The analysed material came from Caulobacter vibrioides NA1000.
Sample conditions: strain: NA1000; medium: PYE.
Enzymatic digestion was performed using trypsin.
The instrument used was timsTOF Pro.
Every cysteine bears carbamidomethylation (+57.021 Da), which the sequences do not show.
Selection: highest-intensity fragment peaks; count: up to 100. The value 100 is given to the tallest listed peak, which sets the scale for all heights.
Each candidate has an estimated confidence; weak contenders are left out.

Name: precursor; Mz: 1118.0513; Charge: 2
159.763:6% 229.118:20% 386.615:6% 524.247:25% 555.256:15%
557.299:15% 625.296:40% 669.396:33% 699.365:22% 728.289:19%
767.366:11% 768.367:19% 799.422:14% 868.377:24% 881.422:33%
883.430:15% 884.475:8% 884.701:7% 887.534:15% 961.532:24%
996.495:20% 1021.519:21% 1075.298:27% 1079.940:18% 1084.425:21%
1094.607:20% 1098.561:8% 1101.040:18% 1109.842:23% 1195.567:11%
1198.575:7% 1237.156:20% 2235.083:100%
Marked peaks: 229.118 (b2); 524.247 (y4); 625.296 (y5); 767.366 (y7); 881.422 (y8); 1195.567 (y12); 2235.083 (prec)
First choice: DIVEVIENQGGSINAATGYER (good)
Mods: none
Elemental formula: C94H151N27O36
Theoretical neutral mass: 2234.0815 Da
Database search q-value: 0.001
Protein match: Zinc protease (CCNA_03509, A0A0H3CBS2)
Protein positions: 64-84
Precursor neutral mass: 2234.088 Da